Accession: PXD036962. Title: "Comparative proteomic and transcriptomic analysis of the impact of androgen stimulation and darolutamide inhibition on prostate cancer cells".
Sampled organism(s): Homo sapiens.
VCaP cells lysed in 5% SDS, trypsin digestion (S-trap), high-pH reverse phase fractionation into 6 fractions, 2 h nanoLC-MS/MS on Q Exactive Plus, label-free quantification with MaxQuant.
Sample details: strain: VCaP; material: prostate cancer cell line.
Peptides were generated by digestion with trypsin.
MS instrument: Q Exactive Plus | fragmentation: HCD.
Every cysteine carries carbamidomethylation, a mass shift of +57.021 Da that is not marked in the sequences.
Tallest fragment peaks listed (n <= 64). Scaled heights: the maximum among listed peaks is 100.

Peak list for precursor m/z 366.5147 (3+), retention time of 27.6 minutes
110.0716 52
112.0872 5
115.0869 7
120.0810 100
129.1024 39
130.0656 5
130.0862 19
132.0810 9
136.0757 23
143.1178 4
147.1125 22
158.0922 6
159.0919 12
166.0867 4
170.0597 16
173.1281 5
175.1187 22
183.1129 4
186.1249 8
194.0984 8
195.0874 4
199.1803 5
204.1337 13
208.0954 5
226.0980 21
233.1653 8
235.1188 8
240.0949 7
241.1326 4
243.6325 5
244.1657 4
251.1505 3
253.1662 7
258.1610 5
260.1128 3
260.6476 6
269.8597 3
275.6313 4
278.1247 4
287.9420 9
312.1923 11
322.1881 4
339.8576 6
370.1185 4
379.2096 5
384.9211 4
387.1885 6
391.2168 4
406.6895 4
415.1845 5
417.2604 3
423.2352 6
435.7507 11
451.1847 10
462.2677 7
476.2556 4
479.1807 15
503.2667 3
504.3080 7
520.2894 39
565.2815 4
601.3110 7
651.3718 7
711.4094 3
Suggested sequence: HGM[+15.9949]HVPTFR
Match confidence: 99%
Formula: C48H72N16O12S
Theoretical neutral mass: 1096.5236 Da
Precursor error: -1.2 ppm
Bonds covered: 6 of 8
From protein: Sestrin-1 (SESN1, Q9Y6P5)
Measured neutral mass: 1096.522 Da
Residues whose order the peaks leave open: H1-G2, M3-H4
Labelled peaks:
110.0716 Imm-H
112.0872 Imm-R-NH3
120.0810 Imm-F
158.0922 y1-NH3
175.1187 y1
195.0874 b2
240.0949 b4²⁺
260.6476 y4²⁺
278.1247 b3-CH4SO
322.1881 y2
415.1845 b4-CH4SO
423.2352 y3
451.1847 a4
479.1807 b4
503.2667 y4-NH3
520.2894 y4